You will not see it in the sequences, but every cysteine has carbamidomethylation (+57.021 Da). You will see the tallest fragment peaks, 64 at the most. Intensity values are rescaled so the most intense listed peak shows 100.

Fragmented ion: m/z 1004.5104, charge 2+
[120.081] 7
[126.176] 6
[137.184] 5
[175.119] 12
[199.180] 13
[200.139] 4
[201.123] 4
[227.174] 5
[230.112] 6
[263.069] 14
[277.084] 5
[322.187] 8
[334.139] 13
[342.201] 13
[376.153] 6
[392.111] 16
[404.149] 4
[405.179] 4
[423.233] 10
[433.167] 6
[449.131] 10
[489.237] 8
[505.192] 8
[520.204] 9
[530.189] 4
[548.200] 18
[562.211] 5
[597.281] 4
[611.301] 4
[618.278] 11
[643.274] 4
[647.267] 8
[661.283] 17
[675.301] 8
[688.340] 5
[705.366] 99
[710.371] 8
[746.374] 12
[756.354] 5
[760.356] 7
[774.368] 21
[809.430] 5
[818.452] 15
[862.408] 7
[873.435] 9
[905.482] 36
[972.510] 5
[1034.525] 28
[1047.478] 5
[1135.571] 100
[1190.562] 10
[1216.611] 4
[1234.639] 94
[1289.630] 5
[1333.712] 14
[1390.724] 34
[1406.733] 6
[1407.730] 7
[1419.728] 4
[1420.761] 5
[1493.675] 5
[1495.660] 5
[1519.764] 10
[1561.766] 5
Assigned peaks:
- y1 +R, 175.119
- y2 +F, 322.187
- y3 +T, 423.233
- y6 +PNA, 705.366
- y7 +L, 818.452
- y8 +S, 905.482
- y9 +E, 1034.525
- y10 +T, 1135.571
- y11 +V, 1234.639
- y12 +V, 1333.712
- y13 +G, 1390.724
- y14 +E, 1519.764
- b2 +LI, 227.174
- b3 +D, 342.201
- b4 +M[Oxidation], 489.237
- b5 +E, 618.278
- b6 +G, 675.301
- b7 +V, 774.368
- b8 +V, 873.435
- b11 +TES, 1190.562
- y6-NH3, 688.340
- b6-CH4SO, 611.301
- b7-CH4SO, 710.371
- b7-H2O, 756.354
- a2, 199.180
- a7, 746.374
- precursor-CH4SO++, 972.510
- int. VT, 201.123
- int. DM[Oxidation], 263.069
- int. M[Oxidation]E, 277.084
- int. IDM[Oxidation], 376.153
- int. DM[Oxidation]E, 392.111
- int. DM[Oxidation]EG, 449.131
- int. IDM[Oxidation]E, 505.192
- Imm-F, 120.081
Peptide call: LIDM[Oxidation]EGVVTESLPNATFR (confidence 0.99)
Monoisotopic mass: 2006.9983 Da; Intensity explained: 78%; Cleavages seen: 14 of 17; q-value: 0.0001; Protein: Translation initiation factor IF-1, chloroplastic (infA, A0A2Z6DT84); Residues: 6-23; Protein's organism: Marchantia polymorpha; Neutral mass: 2007.006 Da

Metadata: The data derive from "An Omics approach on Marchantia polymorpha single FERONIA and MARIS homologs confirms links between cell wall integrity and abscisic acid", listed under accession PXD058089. The sample analysed here came from Marchantia polymorpha. Digestion of the proteins employed trypsin. Acquisition details: instrument Q Exactive Plus, fragmentation HCD.